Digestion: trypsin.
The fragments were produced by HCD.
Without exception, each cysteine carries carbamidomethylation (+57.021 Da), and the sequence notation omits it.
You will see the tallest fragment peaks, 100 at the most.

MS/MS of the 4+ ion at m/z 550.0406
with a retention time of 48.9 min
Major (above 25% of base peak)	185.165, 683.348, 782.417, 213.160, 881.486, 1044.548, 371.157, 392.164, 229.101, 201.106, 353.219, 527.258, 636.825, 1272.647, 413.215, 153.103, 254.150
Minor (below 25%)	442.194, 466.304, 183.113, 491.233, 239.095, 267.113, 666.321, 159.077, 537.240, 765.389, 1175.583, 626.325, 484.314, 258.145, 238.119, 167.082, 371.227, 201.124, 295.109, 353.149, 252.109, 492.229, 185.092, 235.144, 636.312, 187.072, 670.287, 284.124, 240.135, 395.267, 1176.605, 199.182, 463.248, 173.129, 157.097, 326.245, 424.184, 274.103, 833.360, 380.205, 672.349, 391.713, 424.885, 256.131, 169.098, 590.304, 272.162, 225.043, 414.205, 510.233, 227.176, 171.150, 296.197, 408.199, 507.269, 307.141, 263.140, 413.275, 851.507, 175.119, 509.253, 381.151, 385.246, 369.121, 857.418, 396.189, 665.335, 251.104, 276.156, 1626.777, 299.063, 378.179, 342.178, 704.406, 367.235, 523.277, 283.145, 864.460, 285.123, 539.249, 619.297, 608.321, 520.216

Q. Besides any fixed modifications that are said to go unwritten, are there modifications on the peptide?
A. None.

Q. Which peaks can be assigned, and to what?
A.
276.156  y2 +EK
413.215  y3 +H
527.258  y4 +N
626.325  y5 +V
683.348  y6 +G
342.178  y6(2+)
782.417  y7 +V
391.713  y7(2+)
881.486  y8 +V
1044.548  y9 +Y
1175.583  y10 +M
1272.647  y11 +P
636.825  y11(2+)
424.885  y11(3+)
672.349  y12(2+) +A
857.418  y16(2+)
213.160  b2 +VI
326.245  b3 +I
413.275  b4 +S
484.314  b5 +A
258.145  y2-H2O
396.189  y3-NH3
509.253  y4-H2O
510.233  y4-NH3
608.321  y5-H2O
665.335  y6-H2O
666.321  y6-NH3
864.460  y8-NH3
395.267  b4-H2O
466.304  b5-H2O
185.165  a2
157.097  int. VG
159.077  int. SA
167.082  int. PS-H2O
169.098  int. AP
173.129  int. IS-CO
183.113  int. IS-H2O
185.092  int. PS
187.072  int. AD
199.182  int. II-CO
201.106  int. PM-CO
201.124  int. IS
227.176  int. II
229.101  int. PM
235.144  int. YV-CO
238.119  int. SAP-H2O
252.109  int. NH
254.150  int. ISA-H2O
256.131  int. SAP
263.140  int. YV
272.162  int. ISA
274.103  int. SAD
284.124  int. DAP
295.109  int. MY
371.157  int. PSAD
381.151  int. NHE
385.246  int. IISA
392.164  int. PMY
408.199  int. GVNH
442.194  int. PSADA
491.233  int. PMYV
539.249  int. PSADAP
590.304  int. PMYVV

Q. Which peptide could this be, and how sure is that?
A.
- VIISAPSADAPMYVVGVNHEK (confidence 99%)

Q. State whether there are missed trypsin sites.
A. None.

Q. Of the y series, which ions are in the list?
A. y2, y3, y4, y5, y6, y7, y8, y9, y10, y11, y12 and y16.

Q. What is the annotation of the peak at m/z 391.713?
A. The m/z 391.713 peak is y7(2+), meaning the last 7 residues (VGVNHEK), charge 2+.

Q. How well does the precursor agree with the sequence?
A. That is an error of +3.8 ppm, since the calculated m/z is 550.0385.